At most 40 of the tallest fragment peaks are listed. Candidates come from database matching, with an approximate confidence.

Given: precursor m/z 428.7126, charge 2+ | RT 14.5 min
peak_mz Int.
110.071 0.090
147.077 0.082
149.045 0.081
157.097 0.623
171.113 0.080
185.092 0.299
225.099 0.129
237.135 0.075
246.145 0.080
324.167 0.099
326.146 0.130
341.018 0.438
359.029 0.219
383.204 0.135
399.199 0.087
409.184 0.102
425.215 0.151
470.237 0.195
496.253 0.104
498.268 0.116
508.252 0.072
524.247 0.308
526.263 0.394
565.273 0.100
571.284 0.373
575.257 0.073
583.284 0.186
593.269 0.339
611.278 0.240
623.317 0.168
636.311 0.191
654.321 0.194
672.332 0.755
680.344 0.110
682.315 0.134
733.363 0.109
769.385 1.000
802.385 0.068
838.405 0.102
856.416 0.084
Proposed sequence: SPTTSHVGA [secure]
PTMs: none
Chemical formula: C35H57N11O14
Precursor mass error: +2.3 ppm
Matched intensity: 69%
Cleavages seen: 7 of 8
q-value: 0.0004
Taxon: Homo sapiens
Order not shown by the fragments: G8-A9
Fragment annotation:
| m/z | ion |
|---|---|
| 110.071 | imm H |
| 147.077 | y2 |
| 157.097 | a2 |
| 185.092 | b2 |
| 225.099 | internal-SH |
| 237.135 | internal-HV |
| 246.145 | y3 |
| 324.167 | internal-SHV |
| 326.146 | internal-TSH |
| 383.204 | y4 |
| 425.215 | internal-TSHV |
| 470.237 | y5 |
| 524.247 | internal-PTTSH |
| 571.284 | y6 |
| 583.284 | a6 |
| 593.269 | b6-H2O |
| 611.278 | b6 |
| 623.317 | internal-PTTSHV |
| 654.321 | y7-H2O |
| 672.332 | y7 |
| 769.385 | y8 |
| 856.416 | prec |

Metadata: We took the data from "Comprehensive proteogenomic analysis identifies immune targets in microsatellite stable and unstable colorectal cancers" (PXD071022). Sample origin: Homo sapiens. Recorded for this sample: material: primary tumor tissue (colon); clinical group: colorectal adenocarcinoma; extract: HLA class I peptides (W6/32 immunoprecipitation). Protease treatment was omitted before the peptides were measured. Acquisition instrument: Orbitrap Ascend.